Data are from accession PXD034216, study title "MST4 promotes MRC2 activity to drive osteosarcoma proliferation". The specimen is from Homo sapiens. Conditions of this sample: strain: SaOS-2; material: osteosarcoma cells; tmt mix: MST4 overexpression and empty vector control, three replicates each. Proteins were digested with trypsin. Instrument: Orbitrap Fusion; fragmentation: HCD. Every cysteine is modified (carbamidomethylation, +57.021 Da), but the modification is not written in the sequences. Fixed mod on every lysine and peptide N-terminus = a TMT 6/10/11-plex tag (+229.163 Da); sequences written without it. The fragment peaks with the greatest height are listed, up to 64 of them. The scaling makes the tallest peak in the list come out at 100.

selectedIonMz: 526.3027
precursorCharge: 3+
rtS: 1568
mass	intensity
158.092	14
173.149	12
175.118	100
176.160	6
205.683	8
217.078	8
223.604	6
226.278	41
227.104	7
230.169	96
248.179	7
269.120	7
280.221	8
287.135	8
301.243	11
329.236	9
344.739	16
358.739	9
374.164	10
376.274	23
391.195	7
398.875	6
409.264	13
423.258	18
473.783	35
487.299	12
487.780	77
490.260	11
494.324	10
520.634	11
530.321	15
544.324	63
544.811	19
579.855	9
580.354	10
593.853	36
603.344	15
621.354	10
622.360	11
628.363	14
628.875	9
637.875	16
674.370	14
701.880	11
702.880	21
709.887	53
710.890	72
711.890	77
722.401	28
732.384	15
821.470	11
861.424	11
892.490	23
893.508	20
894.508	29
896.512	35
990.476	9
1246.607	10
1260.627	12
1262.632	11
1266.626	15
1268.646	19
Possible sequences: {"KEEELVSER": 0.99}
Monoisotopic mass: 1575.8874 Da | Matched intensity: 39% | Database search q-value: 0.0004 | Protein: ATP-binding cassette sub-family D member 1 (ABCD1, P33897) | Position in protein: 373-381 | Observed mass: 1575.886 Da | Residues the ladder does not order: S7-E8
Ion assignments: y1+ at 175.118, y3+ at 391.195, y4+ at 490.260, y5+ at 603.344, y6+ at 732.384, y7+ at 861.424, y8+ at 990.476, b2++ at 358.739, b3++ at 423.258, b4++ at 487.780, b5++ at 544.324, b6++ at 593.853, y1-NH3+ at 158.092, y2-NH3+ at 287.135, y3-NH3+ at 374.164, b7-H2O++ at 628.363, precursor-NH3+++ at 520.634, tag ion at 230.169